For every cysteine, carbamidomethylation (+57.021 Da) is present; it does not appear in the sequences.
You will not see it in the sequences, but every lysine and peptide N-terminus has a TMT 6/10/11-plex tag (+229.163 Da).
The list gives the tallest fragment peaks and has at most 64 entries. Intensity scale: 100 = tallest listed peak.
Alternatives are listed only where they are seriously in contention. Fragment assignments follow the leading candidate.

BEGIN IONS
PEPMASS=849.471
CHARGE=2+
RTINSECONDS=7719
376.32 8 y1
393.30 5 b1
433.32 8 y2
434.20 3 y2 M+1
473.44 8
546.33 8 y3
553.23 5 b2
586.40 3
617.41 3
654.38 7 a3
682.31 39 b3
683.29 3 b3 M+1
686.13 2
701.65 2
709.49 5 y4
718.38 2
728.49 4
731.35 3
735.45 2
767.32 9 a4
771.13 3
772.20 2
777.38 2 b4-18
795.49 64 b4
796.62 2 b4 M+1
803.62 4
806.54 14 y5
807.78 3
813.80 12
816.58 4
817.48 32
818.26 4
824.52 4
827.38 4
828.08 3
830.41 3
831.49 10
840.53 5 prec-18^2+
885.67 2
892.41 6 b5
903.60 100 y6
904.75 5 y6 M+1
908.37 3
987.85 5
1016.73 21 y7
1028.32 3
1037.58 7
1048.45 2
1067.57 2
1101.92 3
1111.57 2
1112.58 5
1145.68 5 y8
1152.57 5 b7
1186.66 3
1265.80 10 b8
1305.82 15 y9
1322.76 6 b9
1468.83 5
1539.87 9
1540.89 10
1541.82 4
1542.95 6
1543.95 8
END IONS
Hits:
#1 YCELPPYLGK [99%]
Protein match: Lysophospholipase D GDPD1 (GDPD1, Q8N9F7) | Taxon: Homo sapiens | Precursor neutral mass: 1696.927 Da | Stretches of unproven order: none

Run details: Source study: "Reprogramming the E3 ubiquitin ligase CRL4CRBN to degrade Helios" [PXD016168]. The biological material was derived from Homo sapiens. Sample details: run type: fraction series; strain: Jurkat; material: cells; health: T-cell acute lymphoblastic leukemia cell line; time: 4 hours; tmt channels: vehicle (DMSO) x3, ALV1 1 µM, ALV2 1 µM; fraction: 11. Peptides were produced with trypsin as the protease. MS instrument: Orbitrap Fusion Lumos | fragmentation: CID. The fragment scans are low resolution (about ±0.5 m/z).